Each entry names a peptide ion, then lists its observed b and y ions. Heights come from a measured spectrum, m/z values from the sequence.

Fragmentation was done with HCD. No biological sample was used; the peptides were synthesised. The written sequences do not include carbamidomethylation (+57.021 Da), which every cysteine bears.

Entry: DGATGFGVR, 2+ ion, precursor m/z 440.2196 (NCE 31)
(636.35 1.00) "y6"
(535.30 0.89) "y5"
(173.06 0.68) "b2"
(478.28 0.29) "y4"
(331.21 0.26) "y3"
(244.09 0.25) "b3"
(707.38 0.15) "y7"
(175.12 0.12) "y1"
(345.14 0.06) "b4"
(318.68 0.05) "y6(2+)"
(274.19 0.03) "y2"
(764.40 0.02) "y8"
(239.64 0.01) "y4(2+)"

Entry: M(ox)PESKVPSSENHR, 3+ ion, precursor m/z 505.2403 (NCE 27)
(413.69 1.00) "y7(2+)"
(683.84 0.50) "y12(2+)"
(826.38 0.49) "y7"
(463.23 0.38) "y8(2+)"
(570.79 0.21) "y10(2+)"
(635.31 0.21) "y11(2+)"
(688.33 0.18) "b6"
(642.30 0.18) "y5"
(729.33 0.17) "y6"
(426.22 0.12) "y3"
(589.27 0.10) "b5"
(245.10 0.09) "b2"
(555.26 0.07) "y4"
(670.30 0.07) "b12(2+)"
(374.14 0.07) "b3"
(175.12 0.06) "y1"
(393.20 0.05) "b7(2+)"
(436.71 0.04) "b8(2+)"
(321.65 0.04) "y5(2+)"
(344.67 0.04) "b6(2+)"
(527.28 0.04) "y9(2+)"
(925.45 0.03) "y8"
(312.18 0.02) "y2"
(461.17 0.02) "b4"
(365.17 0.01) "y6(2+)"
(213.61 0.01) "y3(2+)"
(278.14 0.01) "y4(2+)"

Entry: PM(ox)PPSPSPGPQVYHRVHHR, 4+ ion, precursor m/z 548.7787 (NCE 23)
(548.94 1.00) "b15(3+)"
(494.93 0.93) "y12(3+)"
(741.89 0.89) "y12(2+)"
(650.01 0.44) "y17(3+)"
(710.32 0.30) "b7"
(664.86 0.23) "y10(2+)"
(693.37 0.21) "y11(2+)"
(526.23 0.18) "b5"
(245.10 0.16) "b2"
(556.29 0.10) "y14(3+)"
(443.57 0.09) "y10(3+)"
(785.41 0.07) "y13(2+)"
(673.33 0.04) "b18(3+)"
(864.39 0.03) "b9"
(617.66 0.02) "y16(3+)"
(552.30 0.02) "y8(2+)"

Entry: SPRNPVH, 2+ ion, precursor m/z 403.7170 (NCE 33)
(156.08 1.00) "y1"
(455.24 0.81) "b4"
(651.36 0.15) "b6"
(341.19 0.13) "b3"
(552.29 0.09) "b5"
(228.12 0.04) "b4(2+)"
(185.09 0.04) "b2"
(276.65 0.03) "b5(2+)"
(360.20 0.03) "y6(2+)"
(255.15 0.03) "y2"

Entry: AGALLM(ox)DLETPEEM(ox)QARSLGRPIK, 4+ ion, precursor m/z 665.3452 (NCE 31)
(814.43 1.00) "y14(2+)"
(543.29 0.67) "y14(3+)"
(864.96 0.24) "y15(2+)"
(765.91 0.21) "y13(2+)"
(701.39 0.21) "y12(2+)"
(688.33 0.18) "b7"
(200.10 0.18) "b3"
(929.48 0.17) "y16(2+)"
(930.46 0.16) "b9"
(313.19 0.14) "b4"
(801.42 0.10) "b8"
(147.11 0.09) "y1"
(576.97 0.08) "y15(3+)"
(129.07 0.08) "b2"
(426.27 0.07) "b5"
(1043.53 0.07) "y18(2+)"
(636.86 0.07) "y11(2+)"
(573.31 0.06) "b6"
(1031.51 0.04) "b10"
(986.02 0.03) "y17(2+)"
(563.35 0.02) "y10(2+)"
(800.39 0.02) "b22(3+)"
(820.43 0.02) "y21(3+)"

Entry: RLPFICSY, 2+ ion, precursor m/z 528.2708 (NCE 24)
(627.40 1.00) "b5"
(787.43 0.83) "b6"
(269.11 0.72) "y2"
(874.46 0.56) "b7"
(182.08 0.49) "y1"
(429.14 0.38) "y3"
(514.31 0.32) "b4"
(314.20 0.13) "b5(2+)"
(270.19 0.13) "b2"
(786.35 0.12) "y6"
(394.22 0.10) "b6(2+)"
(542.23 0.04) "y4"
(437.73 0.02) "b7(2+)"

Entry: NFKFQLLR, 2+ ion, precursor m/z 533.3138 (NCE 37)
(676.41 1.00) "y5"
(804.51 0.45) "y6"
(529.35 0.32) "y4"
(175.12 0.19) "y1"
(402.76 0.17) "y6(2+)"
(401.29 0.10) "y3"
(288.20 0.06) "y2"
(476.29 0.05) "y7(2+)"
(262.12 0.05) "b2"
(951.58 0.03) "y7"
(537.28 0.02) "b4"
(390.21 0.02) "b3"
(665.34 0.01) "b5"
(778.42 0.01) "b6"
(338.71 0.01) "y5(2+)"
(891.51 0.01) "b7"

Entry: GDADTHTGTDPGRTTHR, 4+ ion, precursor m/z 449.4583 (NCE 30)
(412.73 1.00) "y7(2+)"
(413.23 0.40) "y3"
(541.59 0.35) "y15(3+)"
(517.91 0.18) "y14(3+)"
(173.06 0.12) "b2"
(599.80 0.11) "y11(2+)"
(479.57 0.08) "y13(3+)"
(549.28 0.07) "y10(2+)"
(445.89 0.06) "y12(3+)"
(175.12 0.04) "y1"
(668.33 0.03) "y12(2+)"
(579.93 0.03) "y16(3+)"

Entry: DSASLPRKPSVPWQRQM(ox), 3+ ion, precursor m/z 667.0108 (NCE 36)
(861.40 1.00) "y6"
(431.21 1.00) "y6(2+)"
(203.07 0.61) "b2"
(763.41 0.48) "y12(2+)"
(578.27 0.41) "y4"
(764.35 0.38) "y5"
(863.46 0.35) "y14(2+)"
(361.14 0.34) "b4"
(166.05 0.31) "y1"
(274.10 0.19) "b3"
(1138.62 0.16) "b11"
(898.98 0.16) "y15(2+)"
(855.47 0.14) "b8"
(450.21 0.13) "y3"
(819.95 0.12) "y13(2+)"
(727.37 0.04) "b7"
(1039.55 0.04) "b10"
(382.68 0.04) "y5(2+)"
(1144.56 0.03) "y9"
(294.11 0.03) "y2"
(714.88 0.03) "y11(2+)"
(480.74 0.02) "y7(2+)"
(474.22 0.02) "b5"

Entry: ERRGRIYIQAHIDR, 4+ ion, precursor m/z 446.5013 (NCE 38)
(175.12 1.00) "y1"
(403.23 0.63) "y3"
(540.29 0.26) "y4"
(270.65 0.26) "y4(2+)"
(442.25 0.23) "b3"
(586.84 0.21) "b9(2+)"
(290.15 0.19) "y2"
(522.81 0.16) "b8(2+)"
(611.33 0.14) "y5"
(391.56 0.10) "b9(3+)"
(466.26 0.10) "b7(2+)"
(622.35 0.07) "b10(2+)"
(311.18 0.06) "b7(3+)"
(739.38 0.05) "y6"
(286.15 0.04) "b2"
(328.19 0.03) "b5(2+)"

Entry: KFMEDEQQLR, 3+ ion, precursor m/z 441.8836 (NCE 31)
(416.26 1.00) "y3"
(175.12 0.88) "y1"
(288.20 0.62) "y2"
(544.32 0.58) "y4"
(651.28 0.47) "b5"
(407.21 0.29) "b3"
(536.25 0.13) "b4"
(780.32 0.12) "b6"
(673.36 0.12) "y5"
(276.17 0.10) "b2"
(788.39 0.05) "y6"

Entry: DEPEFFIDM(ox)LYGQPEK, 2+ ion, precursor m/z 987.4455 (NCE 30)
(373.21 1.00) "y3"
(558.29 0.37) "y5"
(1096.50 0.28) "y9"
(721.35 0.28) "y6"
(1209.58 0.23) "y10"
(245.08 0.15) "b2"
(1356.65 0.14) "y11"
(618.24 0.13) "b5"
(471.17 0.13) "b4"
(981.47 0.12) "y8"
(865.41 0.12) "y14(2+)"
(834.44 0.11) "y7"
(147.11 0.11) "y1"
(1503.72 0.09) "y12"
(276.16 0.07) "y2"
(765.31 0.07) "b6"
(342.13 0.06) "b3"
(878.39 0.03) "b7"
(501.27 0.02) "y4"
(1140.46 0.01) "b9"
(752.36 0.01) "y12(2+)"

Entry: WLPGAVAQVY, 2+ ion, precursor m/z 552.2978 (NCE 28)
(182.08 1.00) "y1"
(823.45 0.33) "b8"
(624.35 0.30) "b6"
(804.43 0.25) "y8"
(281.15 0.23) "y2"
(300.17 0.20) "b2"
(409.21 0.19) "y3"
(922.51 0.15) "b9"
(695.39 0.09) "b7"
(525.28 0.08) "b5"